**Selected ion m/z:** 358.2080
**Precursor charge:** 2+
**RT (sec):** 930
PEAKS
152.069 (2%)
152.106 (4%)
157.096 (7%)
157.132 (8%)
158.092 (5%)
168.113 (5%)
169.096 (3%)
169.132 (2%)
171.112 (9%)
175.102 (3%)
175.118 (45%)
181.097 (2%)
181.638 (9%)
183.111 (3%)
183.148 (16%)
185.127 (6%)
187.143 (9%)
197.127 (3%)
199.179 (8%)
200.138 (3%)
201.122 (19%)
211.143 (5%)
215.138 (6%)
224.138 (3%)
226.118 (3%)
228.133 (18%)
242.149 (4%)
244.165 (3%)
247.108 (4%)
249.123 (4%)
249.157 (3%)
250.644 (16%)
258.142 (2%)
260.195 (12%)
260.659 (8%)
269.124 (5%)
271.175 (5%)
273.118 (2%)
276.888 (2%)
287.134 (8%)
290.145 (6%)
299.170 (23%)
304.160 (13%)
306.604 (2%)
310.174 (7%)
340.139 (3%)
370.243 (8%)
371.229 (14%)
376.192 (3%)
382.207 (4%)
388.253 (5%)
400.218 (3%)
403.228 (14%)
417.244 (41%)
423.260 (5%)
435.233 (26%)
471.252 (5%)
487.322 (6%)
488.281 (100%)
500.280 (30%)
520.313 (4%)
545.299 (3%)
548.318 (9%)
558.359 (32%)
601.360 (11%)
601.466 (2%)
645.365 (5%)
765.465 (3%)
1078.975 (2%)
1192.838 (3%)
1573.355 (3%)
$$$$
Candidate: GGLALER
Confidence: 0.95
PTMs: none
Elemental formula: C30H54N10O10
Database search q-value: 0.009
Species: Saccharomyces cerevisiae
Neutral mass: 714.401 Da
Peaks accounted for: internal-LA-CO 157.132, y1-NH3 158.092, internal-GL 171.112, y1 175.118, internal-LA 185.127, a3 200.138, b3 228.133, internal-GLA 242.149, a4 271.175, y2-NH3 287.134, b4 299.170, y2 304.160, y3-NH3 400.218, y3 417.244, y4-NH3 471.252, y4 488.281, y5 601.360

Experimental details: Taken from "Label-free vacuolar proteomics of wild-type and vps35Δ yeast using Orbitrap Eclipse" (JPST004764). The material is from Saccharomyces cerevisiae. Experimental condition: strain: BY4741; material: isolated vacuoles; genotype: wild type; time: stationary phase. For digestion, trypsin was used. Instrument: Orbitrap Eclipse; fragmentation: HCD.